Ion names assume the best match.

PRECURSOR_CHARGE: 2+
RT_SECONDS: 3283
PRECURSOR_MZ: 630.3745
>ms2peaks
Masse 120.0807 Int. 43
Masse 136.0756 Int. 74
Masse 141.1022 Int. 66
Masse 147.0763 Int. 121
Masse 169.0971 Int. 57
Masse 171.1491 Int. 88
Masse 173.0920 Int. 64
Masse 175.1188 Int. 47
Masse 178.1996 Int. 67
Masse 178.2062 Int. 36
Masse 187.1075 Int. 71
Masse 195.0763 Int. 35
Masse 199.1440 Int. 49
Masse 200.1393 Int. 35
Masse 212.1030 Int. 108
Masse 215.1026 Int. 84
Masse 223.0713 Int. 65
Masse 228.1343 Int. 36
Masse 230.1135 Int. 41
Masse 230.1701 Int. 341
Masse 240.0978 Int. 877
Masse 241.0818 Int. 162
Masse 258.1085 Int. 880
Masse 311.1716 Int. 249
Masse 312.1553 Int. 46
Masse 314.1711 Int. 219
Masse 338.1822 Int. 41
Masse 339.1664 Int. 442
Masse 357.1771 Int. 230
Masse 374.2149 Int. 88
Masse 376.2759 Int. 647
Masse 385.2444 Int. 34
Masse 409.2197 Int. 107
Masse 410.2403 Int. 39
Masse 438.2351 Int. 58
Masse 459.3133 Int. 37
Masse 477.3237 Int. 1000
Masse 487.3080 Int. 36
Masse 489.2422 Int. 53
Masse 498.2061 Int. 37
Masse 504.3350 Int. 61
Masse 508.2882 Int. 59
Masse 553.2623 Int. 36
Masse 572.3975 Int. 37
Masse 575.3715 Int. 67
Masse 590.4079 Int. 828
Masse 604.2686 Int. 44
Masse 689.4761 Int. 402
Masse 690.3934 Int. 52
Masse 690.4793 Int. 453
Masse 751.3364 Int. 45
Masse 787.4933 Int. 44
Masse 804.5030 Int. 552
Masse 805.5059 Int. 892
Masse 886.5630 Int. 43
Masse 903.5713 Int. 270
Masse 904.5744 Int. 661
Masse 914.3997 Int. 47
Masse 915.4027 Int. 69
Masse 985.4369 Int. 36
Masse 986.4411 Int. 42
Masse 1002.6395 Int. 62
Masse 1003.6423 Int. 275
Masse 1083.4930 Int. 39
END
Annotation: y2+ (477.32), b2+ (258.11), b2-H2O+ (240.10), y3+ (590.41), y1+ (376.28), y5+ (804.50), b3-H2O+ (339.17), y4+ (689.48), cleaved tag (230.17), y6+ (903.57), b3+ (357.18), int(VVD) (314.17), b2-NH3+ (241.08), int(VV-CO) (171.15), int(VD) (215.10), int(VD-CO) (187.11), y7+ (1002.64), b4-H2O+ (438.24), int(VV) (199.14), a2+ (230.11), y3-H2O+ (572.40), y2-H2O+ (459.31), b5-H2O+ (553.26), int(QV) (228.13), int(QV-CO) (200.14)
Match: EQVVDVLTK(+229.16)
Confidence in the match: secure, 99%
Modified residues: a TMT 6/10/11-plex tag on K9
Formula: C53[13C]4H99N12[15N]O18
Monoisotopic mass: 1258.7336 Da
Precursor mass error: +0.7 ppm
Explained intensity: 63%
Cleavages seen: 7 of 8
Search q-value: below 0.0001
From protein: NAD-capped RNA hydrolase NUDT12 (Nudt12, Q9DCN1)
Taxon: Mus musculus
Precursor neutral mass: 1258.734 Da

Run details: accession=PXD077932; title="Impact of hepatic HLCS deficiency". Sample organism: Mus musculus. Sample details: run type: fraction series; material: liver; genotype: Hlcs floxed; time: 24 h fasted; tmt mix: eGFP-injected control and iCre-injected Hlcs liver knockout; fraction: 20. Digestion protease: trypsin. Fragmentation: HCD; instrument: Orbitrap Fusion Lumos.